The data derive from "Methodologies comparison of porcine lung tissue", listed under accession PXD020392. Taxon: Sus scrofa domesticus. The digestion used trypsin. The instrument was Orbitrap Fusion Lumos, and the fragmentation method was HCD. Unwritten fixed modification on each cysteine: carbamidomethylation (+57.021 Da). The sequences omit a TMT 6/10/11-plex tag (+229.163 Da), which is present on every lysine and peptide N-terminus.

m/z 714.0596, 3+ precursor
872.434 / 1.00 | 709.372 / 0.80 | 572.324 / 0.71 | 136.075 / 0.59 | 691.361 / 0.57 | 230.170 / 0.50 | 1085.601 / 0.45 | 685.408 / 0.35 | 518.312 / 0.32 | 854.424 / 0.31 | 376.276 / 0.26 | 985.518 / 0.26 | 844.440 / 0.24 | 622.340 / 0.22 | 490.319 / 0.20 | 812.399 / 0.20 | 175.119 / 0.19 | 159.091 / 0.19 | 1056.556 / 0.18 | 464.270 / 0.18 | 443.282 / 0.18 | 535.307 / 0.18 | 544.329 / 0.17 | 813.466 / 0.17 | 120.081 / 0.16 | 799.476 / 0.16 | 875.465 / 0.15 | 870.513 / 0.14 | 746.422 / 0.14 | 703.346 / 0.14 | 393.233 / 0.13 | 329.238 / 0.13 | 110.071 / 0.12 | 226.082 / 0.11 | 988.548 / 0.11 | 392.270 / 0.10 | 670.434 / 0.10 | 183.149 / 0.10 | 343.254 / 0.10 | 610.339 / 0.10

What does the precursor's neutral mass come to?
With 1.00728 as the proton mass, (m/z − 1.00728) × 3 = 2139.157 Da.

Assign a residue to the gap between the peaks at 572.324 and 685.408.
The match is leucine or isoleucine (L/I): gap 113.084, residue mass 113.084.

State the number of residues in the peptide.
16 residues.

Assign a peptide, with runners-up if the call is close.
VNELQNQPLELDVMLR, 0.99

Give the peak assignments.
175.119: y1
230.170: whole tag
329.238: b1
443.282: b2
518.312: y4
544.329: a3
572.324: b3
685.408: b4
746.422: y6
813.466: b5
875.465: y7
988.548: y8
1085.601: y9

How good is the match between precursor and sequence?
With a calculated m/z of 714.0593, the error comes to +0.4 ppm.